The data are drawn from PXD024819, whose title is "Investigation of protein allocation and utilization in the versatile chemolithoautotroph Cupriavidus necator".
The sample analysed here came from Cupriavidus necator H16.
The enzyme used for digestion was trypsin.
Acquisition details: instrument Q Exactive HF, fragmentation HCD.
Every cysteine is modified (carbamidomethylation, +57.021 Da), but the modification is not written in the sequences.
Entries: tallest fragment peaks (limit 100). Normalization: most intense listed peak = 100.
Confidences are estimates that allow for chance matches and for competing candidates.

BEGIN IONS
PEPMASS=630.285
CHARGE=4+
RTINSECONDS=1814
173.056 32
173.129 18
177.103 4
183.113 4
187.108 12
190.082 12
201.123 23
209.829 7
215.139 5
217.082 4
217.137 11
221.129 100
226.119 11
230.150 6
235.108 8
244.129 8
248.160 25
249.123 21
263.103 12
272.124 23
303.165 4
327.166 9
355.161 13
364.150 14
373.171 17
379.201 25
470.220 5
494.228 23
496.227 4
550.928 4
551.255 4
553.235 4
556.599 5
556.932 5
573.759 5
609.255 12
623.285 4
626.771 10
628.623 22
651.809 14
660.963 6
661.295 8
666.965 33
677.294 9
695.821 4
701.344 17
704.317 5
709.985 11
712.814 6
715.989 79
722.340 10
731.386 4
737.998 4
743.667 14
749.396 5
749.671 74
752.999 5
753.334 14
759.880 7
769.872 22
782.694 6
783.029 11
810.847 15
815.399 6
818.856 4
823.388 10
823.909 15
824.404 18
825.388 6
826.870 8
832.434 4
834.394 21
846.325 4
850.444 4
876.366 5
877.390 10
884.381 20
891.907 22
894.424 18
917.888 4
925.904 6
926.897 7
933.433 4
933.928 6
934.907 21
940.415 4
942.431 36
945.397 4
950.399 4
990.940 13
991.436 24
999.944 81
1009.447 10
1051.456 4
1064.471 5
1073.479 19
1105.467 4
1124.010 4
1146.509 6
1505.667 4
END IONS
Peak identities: 248.160 y2 +TK, 379.201 y3 +M, 494.228 y4 +D, 609.255 y5 +D, 722.340 y6 +I, 823.388 y7 +T, 894.424 y8 +A, 1009.447 y9 +D, 1146.509 y10 +H, 573.759 y10++, 651.809 y11++ +R, 701.344 y12++ +V, 769.872 y13++ +H, 834.394 y14++ +E, 556.599 y14+++, 891.907 y15++ +D, 942.431 y16++ +T, 628.623 y16+++, 999.944 y17++ +D, 666.965 y17+++, 1073.479 y18++ +F, 715.989 y18+++, 1124.010 y19++ +T, 749.671 y19+++, 782.694 y20+++ +V, 173.056 b2 +GD, 272.124 b3 +V, 373.171 b4 +T, 230.150 y2-H2O, 877.390 y8-NH3, 991.436 y9-H2O, 496.227 y9-H2O++, 825.388 y14-H2O++, 933.433 y16-H2O++, 990.940 y17-H2O++, 1064.471 y18-H2O++, 355.161 b4-H2O, 244.129 a3, 173.129 int(VT-CO), 183.113 int(VT-H2O), 201.123 int(VT), 215.139 int(TI), 217.082 int(DT), 221.129 int(TF-CO), 235.108 int(FD-CO), 249.123 int(TF), 263.103 int(FD), 364.150 int(TFD), 556.932 y14+++ isotope, 783.029 y20+++ isotope, 933.928 y16-H2O++ isotope
Peptide: GDVTFDTDEHVRHDATIDDMTK
Estimated confidence: very high
Mods: none | Elemental formula: C104H160N30O41S | Calculated monoisotopic mass: 2517.1078 Da | Bonds covered: 19 of 21 | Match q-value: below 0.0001 | Neutral mass: 2517.111 Da